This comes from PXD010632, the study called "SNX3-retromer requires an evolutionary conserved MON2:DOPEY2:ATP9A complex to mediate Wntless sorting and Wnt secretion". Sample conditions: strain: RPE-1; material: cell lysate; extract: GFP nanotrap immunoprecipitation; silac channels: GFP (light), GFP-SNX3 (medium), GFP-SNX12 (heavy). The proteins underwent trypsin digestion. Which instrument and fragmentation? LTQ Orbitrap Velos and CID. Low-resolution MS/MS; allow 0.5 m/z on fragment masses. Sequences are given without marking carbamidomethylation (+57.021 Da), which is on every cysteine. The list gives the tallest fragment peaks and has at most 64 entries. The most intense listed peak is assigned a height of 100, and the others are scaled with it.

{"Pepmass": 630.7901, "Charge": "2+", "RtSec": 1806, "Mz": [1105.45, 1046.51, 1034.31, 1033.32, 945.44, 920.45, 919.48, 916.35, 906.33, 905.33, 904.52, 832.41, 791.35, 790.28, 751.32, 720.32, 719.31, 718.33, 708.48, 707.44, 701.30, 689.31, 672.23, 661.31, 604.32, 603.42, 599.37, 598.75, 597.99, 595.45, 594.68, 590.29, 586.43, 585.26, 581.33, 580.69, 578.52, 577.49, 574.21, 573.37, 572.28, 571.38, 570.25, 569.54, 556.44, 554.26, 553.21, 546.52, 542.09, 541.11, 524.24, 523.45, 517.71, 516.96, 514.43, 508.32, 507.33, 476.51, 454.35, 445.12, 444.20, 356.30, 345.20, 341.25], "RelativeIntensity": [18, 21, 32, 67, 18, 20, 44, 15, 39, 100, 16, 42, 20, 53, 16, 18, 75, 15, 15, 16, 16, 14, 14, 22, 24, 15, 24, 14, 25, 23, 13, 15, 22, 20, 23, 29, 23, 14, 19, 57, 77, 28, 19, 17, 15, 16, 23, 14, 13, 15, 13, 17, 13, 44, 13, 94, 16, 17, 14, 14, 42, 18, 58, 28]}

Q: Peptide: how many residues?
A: 10 residues in total.

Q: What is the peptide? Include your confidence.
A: NLQDAM(+15.99)QVCR(+10.01)
Assignment confidence: 0.99
Lower-ranked matches: -

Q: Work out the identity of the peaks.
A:
345.20 → y2
356.30 → b3
444.20 → y3
445.12 → y3 M+1
572.28 → y4
661.31 → a6
672.23 → b6-NH3
689.31 → b6
719.31 → y5
720.32 → y5 M+1
790.28 → y6
791.35 → y6 M+1
905.33 → y7
906.33 → y7 M+1
916.35 → b8
1033.32 → y8
1034.31 → y8 M+1

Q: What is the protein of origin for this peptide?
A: T-complex protein 1 subunit gamma (CCT3, P49368), residues 390 to 399.

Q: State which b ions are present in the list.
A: b3, b6 and b8.

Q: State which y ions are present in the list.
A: y2, y3, y4, y5, y6, y7 and y8.

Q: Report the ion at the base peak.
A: At m/z 905.33 the ion is y7, which denotes the last 7 residues (DAMQVCR), charge 1+.